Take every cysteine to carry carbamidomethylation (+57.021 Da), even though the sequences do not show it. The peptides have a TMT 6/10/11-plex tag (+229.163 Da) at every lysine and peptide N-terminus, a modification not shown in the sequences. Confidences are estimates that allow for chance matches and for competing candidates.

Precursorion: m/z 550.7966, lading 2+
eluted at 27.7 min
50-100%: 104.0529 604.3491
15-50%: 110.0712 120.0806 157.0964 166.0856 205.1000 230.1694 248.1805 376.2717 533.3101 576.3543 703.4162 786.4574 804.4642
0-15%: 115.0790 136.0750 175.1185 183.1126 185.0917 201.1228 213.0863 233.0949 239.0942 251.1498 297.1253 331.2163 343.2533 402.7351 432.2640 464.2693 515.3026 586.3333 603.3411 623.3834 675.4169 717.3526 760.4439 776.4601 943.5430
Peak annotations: 604.3491 [b_4+] | 104.0529 [immonium M] | 703.4162 [b_5+] | 120.0806 [immonium F] | 230.1694 [tag ion] | 786.4574 [b_6-H2O+] | 533.3101 [b_3+] | 804.4642 [b_6+] | 205.1000 [internal TM-CO] | 166.0856 [y_1+] | 576.3543 [a_4+] | 515.3026 [b_3-H2O+] | 297.1253 [y_2+] | 586.3333 [b_4-H2O+] | 432.2640 [b_2+] | 183.1126 [internal VT-H2O] | 675.4169 [a_5+] | 331.2163 [b_1+] | 201.1228 [internal VT] | 233.0949 [internal TM]
Ranked matches:
1. TTTAVTMF (99%)
Elemental formula: C46[13C]4H82N9[15N]O15S
Share of listed intensity explained: 72%
Protein match: N-fatty-acyl-amino acid synthase/hydrolase PM20D1 (PM20D1, Q5ZL18)
Taxon: Gallus gallus

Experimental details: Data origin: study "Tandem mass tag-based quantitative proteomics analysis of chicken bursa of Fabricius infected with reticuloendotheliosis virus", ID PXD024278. Sample organism: Gallus gallus. The proteins were cleaved with trypsin. Note that the data were acquired on Q Exactive Plus with HCD fragmentation.